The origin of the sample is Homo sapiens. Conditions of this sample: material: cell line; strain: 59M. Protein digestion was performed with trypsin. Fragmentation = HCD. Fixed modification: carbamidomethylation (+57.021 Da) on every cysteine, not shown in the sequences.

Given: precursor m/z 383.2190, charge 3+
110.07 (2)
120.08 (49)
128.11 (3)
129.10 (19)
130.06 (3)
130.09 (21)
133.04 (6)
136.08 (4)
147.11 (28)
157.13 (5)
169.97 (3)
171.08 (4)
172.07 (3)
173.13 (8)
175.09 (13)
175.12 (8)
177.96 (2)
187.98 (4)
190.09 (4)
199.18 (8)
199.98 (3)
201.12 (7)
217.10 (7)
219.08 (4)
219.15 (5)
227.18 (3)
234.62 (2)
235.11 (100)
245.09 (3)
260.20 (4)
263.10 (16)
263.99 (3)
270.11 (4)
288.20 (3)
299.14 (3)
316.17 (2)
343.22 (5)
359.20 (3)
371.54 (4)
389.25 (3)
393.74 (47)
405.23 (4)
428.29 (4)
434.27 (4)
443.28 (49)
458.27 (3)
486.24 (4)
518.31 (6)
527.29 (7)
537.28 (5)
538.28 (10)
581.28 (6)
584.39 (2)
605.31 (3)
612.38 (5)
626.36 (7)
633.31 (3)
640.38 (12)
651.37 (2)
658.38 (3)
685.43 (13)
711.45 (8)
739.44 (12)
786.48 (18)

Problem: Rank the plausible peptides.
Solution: DFVTTRPALK [very strong]

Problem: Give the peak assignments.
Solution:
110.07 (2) n/a
120.08 (49) imm. F
128.11 (3) n/a
129.10 (19) y1-H2O
130.06 (3) n/a
130.09 (21) y1-NH3
133.04 (6) n/a
136.08 (4) n/a
147.11 (28) y1
157.13 (5) n/a
169.97 (3) n/a
171.08 (4) n/a
172.07 (3) n/a
173.13 (8) VT-CO internal
175.09 (13) n/a
175.12 (8) n/a
177.96 (2) n/a
187.98 (4) n/a
190.09 (4) n/a
199.18 (8) n/a
199.98 (3) n/a
201.12 (7) VT internal
217.10 (7) n/a
219.08 (4) n/a
219.15 (5) n/a
227.18 (3) n/a
234.62 (2) n/a
235.11 (100) a2
245.09 (3) b2-H2O
260.20 (4) y2
263.10 (16) b2
263.99 (3) n/a
270.11 (4) n/a
288.20 (3) n/a
299.14 (3) n/a
316.17 (2) n/a
343.22 (5) y6++
359.20 (3) TTR internal
371.54 (4) n/a
389.25 (3) n/a
393.74 (47) y7++
405.23 (4) n/a
428.29 (4) y4
434.27 (4) y8-H2O++
443.28 (49) y8++
458.27 (3) VTTR internal
486.24 (4) n/a
518.31 (6) n/a
527.29 (7) n/a
537.28 (5) n/a
538.28 (10) n/a
581.28 (6) n/a
584.39 (2) y5
605.31 (3) n/a
612.38 (5) n/a
626.36 (7) n/a
633.31 (3) n/a
640.38 (12) n/a
651.37 (2) n/a
658.38 (3) n/a
685.43 (13) y6
711.45 (8) n/a
739.44 (12) n/a
786.48 (18) y7